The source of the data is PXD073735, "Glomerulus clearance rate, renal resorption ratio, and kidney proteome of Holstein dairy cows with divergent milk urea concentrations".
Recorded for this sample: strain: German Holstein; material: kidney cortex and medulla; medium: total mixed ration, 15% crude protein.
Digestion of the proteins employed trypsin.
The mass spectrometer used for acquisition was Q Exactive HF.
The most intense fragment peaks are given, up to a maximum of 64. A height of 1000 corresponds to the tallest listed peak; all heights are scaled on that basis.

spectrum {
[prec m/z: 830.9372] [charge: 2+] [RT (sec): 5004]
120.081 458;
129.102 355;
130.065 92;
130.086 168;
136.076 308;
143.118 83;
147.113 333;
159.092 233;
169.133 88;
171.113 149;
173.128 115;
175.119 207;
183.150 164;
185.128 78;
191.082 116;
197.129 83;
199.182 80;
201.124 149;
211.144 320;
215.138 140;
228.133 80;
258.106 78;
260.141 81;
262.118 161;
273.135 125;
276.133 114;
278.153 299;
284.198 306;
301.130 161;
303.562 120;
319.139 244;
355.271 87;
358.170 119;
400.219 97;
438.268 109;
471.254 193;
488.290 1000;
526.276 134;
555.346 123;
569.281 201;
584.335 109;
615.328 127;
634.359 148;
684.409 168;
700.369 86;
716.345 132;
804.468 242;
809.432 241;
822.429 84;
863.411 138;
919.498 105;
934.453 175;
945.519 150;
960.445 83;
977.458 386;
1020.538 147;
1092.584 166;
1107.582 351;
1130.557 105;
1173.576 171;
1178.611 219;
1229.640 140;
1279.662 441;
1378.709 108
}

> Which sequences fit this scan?
[+43.0058]-FAGLHFFNPVPLMK
Match confidence: 85%
Alternative assignments: something unlisted (15%)

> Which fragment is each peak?
120.081 imm. F
129.102 y1-H2O+
130.086 y1-NH3+
143.118 internal GL-CO
147.113 y1+
169.133 internal PV-CO
171.113 internal GL
183.150 internal PL-CO
191.082 b1+
197.129 internal PV
211.144 internal PL
260.141 y2-H2O+
262.118 b2+
278.153 y2+
301.130 b3-H2O+
319.139 b3+
488.290 y4+
569.281 b5+
615.328 y10++
684.409 y6+
700.369 y12++
716.345 b6+
822.429 parent-NH3++
863.411 b7+
945.519 y8+
960.445 b8-NH3+
977.458 b8+
1092.584 y9+
1173.576 b10+
1229.640 y10+

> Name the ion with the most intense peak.
The ion y4+ accounts for m/z 488.290: the last 4 residues (PLMK), charge 1+.

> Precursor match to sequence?
The expected m/z is 830.9371, making the error +0.2 ppm.

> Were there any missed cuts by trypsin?
None.